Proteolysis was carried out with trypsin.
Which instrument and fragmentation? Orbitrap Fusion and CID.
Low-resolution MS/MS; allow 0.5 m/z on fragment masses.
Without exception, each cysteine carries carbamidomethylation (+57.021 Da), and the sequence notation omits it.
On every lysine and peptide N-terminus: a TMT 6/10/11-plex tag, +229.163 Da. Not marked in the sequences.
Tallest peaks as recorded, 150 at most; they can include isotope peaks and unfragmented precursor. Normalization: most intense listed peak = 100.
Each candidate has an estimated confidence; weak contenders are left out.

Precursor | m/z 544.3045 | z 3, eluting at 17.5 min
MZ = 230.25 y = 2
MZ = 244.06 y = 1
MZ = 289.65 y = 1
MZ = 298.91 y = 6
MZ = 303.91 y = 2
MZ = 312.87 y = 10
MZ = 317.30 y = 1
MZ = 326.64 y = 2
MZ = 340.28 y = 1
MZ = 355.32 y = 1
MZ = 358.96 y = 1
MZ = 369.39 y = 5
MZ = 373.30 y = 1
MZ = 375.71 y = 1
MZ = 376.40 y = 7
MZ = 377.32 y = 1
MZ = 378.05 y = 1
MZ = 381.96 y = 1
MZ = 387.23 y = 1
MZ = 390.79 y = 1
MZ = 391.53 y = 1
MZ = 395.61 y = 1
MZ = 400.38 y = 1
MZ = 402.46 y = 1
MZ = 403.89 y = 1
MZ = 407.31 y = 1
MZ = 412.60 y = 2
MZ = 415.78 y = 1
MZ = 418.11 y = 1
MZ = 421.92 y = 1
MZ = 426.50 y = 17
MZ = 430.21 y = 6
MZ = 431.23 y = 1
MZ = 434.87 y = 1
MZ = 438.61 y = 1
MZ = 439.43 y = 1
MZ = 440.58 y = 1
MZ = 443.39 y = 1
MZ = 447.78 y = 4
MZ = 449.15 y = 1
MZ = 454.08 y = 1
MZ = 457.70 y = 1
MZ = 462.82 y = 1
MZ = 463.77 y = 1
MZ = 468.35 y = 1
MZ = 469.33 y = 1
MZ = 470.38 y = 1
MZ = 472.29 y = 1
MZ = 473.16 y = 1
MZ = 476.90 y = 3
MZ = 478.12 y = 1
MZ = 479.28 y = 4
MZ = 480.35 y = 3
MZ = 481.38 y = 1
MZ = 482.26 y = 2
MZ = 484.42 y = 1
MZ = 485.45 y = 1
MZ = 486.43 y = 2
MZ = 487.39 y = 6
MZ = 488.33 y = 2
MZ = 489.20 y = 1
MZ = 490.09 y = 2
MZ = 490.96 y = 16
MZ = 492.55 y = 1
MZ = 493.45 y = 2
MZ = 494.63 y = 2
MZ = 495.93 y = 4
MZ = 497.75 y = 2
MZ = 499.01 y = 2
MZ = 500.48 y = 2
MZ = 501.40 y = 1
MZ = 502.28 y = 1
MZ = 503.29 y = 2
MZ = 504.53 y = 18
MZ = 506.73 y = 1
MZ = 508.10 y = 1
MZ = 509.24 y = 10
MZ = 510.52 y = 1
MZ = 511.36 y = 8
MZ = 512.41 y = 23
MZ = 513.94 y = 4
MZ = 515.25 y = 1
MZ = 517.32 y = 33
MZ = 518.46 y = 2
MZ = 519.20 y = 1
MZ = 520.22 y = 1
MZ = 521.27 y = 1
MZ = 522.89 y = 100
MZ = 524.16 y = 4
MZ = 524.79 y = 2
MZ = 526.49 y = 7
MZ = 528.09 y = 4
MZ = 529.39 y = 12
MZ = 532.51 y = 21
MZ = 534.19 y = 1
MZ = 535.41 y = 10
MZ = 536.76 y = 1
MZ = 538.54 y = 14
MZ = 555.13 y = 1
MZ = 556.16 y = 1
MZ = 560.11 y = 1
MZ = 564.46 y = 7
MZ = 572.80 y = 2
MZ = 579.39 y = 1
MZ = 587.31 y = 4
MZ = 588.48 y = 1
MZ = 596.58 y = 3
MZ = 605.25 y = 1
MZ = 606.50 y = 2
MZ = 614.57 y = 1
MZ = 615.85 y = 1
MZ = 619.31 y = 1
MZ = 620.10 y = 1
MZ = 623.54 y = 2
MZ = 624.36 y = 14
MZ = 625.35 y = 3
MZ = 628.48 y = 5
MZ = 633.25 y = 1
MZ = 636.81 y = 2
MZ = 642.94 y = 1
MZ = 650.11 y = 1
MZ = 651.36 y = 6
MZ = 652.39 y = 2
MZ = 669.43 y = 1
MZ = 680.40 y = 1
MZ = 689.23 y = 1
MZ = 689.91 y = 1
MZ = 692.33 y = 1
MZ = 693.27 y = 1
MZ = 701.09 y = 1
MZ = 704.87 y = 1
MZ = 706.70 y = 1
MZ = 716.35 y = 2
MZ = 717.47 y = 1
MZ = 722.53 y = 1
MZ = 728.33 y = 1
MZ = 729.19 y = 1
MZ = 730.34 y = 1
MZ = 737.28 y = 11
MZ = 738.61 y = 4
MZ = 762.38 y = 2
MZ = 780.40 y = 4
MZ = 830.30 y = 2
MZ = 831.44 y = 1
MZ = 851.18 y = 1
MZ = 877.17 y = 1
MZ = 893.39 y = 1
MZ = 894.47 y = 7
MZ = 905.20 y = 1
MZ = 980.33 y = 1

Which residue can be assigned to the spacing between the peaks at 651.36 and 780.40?
The distance between the peaks is 129.04, which fits the residue mass of glutamate (E), 129.04.

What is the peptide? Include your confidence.
- VASHINEM[+15.9949]QK - 99%

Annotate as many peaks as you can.
651.36 → y3+
780.40 → y4+
894.47 → y5+
447.78 → y5++
572.80 → y7++
624.36 → b4+
312.87 → b4++
737.28 → b5+
369.39 → b5++
426.50 → b6++
490.96 → b7++
628.48 → b9++
504.53 → y6++ or y2+
538.54 → precursor-H2O+++
625.35 → b4+ isotope
652.39 → y3+ isotope

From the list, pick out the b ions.
b4, b5, b6, b7 and b9.

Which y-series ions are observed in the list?
y3, y4, y5 and y7.

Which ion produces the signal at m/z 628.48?
The peak at m/z 628.48 is assigned to b9++, which represents the first 9 residues (VASHINEMQ), charge 2+.

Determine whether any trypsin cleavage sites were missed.
It has none.